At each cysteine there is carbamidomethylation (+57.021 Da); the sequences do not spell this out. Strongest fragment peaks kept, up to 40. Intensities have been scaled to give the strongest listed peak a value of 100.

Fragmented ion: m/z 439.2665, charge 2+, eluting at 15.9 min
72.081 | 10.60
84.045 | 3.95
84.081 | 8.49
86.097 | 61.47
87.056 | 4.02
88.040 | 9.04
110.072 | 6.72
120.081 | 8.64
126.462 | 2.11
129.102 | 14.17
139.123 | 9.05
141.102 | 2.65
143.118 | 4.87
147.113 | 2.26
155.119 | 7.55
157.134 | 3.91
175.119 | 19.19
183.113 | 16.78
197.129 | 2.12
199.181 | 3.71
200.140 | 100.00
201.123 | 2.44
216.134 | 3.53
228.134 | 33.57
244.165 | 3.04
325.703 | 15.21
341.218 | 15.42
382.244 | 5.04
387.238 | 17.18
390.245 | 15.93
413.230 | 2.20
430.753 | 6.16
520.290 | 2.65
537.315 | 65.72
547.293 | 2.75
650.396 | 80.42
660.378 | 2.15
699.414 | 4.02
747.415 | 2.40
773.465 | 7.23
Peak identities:
- 175.119: y1+ +R
- 390.245: y3+ +SK
- 537.315: y4+ +F
- 650.396: y5+ +L
- 325.703: y5++
- 382.244: y6++ +L
- 228.134: b2+ +NL
- 341.218: b3+ +L
- 520.290: y4-NH3+
- 87.056: a1+
- 200.140: a2+
- 430.753: prec-NH3++
- 216.134: int(SK)
- 84.081: K-NH3 immonium
- 86.097: L/I immonium
- 120.081: F immonium
Peptide: NLLFSKR
Probability: 0.98
Modifications: none
Elemental formula: C40H68N12O10
Calculated monoisotopic mass: 876.5181 Da
Mass error: +0.4 ppm
Intensity explained: 76%
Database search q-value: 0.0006
Source protein: PH domain-containing protein (SMACR_00211, A0A8S9A1B3)
Species: Sordaria macrospora
Neutral mass: 876.518 Da
Residues the ladder does not order: S5-K6

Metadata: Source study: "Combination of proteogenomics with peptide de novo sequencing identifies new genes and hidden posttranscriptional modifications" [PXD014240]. The sample was obtained from Sordaria macrospora. Sample details: strain: R19027 (wild type); genotype: wild type; genome: PRJNA391581; material: mycelium; time: 7 days; medium: BMM liquid medium; method: trypsin digestion, pH 8. The protein sample was treated with trypsin for digestion.